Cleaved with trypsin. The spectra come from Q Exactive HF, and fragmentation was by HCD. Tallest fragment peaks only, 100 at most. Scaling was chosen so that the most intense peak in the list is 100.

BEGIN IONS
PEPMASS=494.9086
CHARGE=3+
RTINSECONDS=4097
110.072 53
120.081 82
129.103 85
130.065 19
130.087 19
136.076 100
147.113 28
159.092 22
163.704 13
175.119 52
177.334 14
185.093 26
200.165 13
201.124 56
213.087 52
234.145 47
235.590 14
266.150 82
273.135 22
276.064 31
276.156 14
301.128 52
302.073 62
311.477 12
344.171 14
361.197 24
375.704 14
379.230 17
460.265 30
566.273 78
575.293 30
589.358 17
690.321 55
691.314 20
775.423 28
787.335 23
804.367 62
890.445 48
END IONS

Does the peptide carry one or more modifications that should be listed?
No, none to report.

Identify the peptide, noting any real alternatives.
HYPPALNDDVWR, 99%

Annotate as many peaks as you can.
110.072 immonium H, 136.076 immonium Y, 159.092 immonium W, 175.119 y1, 266.150 internal PPA, 273.135 a2, 301.128 b2, 344.171 y2-NH3, 361.197 y2, 460.265 y3, 566.273 b5, 575.293 y4, 690.321 y5, 787.335 y6-NH3, 804.367 y6

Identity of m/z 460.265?
At m/z 460.265 the ion is y3, which denotes the last 3 residues (VWR), charge 1+.

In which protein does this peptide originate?
Calmodulin-binding protein 60 B (CBP60B, Q9FKL6), residues 249 to 260; it is shared, with other genes numbering 2.

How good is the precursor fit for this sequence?
We calculate m/z 494.9090, so the error is -0.8 ppm.